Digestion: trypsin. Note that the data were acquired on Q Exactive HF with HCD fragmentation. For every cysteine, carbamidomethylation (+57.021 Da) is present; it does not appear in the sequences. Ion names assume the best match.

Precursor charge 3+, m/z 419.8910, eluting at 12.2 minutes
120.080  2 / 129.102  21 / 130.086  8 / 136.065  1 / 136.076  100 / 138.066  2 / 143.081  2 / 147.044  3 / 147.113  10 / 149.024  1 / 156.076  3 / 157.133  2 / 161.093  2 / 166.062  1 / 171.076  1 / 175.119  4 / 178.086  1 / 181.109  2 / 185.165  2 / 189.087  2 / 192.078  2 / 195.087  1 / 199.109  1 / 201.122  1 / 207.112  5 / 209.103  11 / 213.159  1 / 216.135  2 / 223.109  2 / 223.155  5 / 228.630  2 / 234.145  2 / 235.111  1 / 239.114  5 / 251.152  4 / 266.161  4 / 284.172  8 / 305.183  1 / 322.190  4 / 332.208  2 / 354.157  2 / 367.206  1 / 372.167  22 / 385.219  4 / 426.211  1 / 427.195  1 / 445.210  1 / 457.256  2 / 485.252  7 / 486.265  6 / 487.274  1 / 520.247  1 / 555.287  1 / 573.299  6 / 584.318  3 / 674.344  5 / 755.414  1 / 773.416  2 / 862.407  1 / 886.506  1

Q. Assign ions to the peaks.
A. 147.113 [y1 +K], 284.172 [y2 +H], 385.219 [y3 +T], 486.265 [y4 +T], 573.299 [y5 +S], 674.344 [y6 +T], 773.416 [y7 +V], 886.506 [y8 +I], 235.111 [b2 +YA], 372.167 [b3 +H], 485.252 [b4 +I], 584.318 [b5 +V], 129.102 [y1-H2O], 130.086 [y1-NH3], 266.161 [y2-H2O], 367.206 [y3-H2O], 555.287 [y5-H2O], 354.157 [b3-H2O], 207.112 [a2], 457.256 [a4], 161.093 [int. TS-CO], 171.076 [int. TS-H2O], 181.109 [int. AH-CO], 185.165 [int. IV-CO], 189.087 [int. TS], 201.122 [int. VT], 209.103 [int. AH], 213.159 [int. IV], 223.155 [int. HI-CO], 239.114 [int. TH], 251.152 [int. HI], 322.190 [int. AHI], 427.195 [int. STTH], 136.076 [imm Y]

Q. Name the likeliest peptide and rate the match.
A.
  YAHIVTSTTHK - firm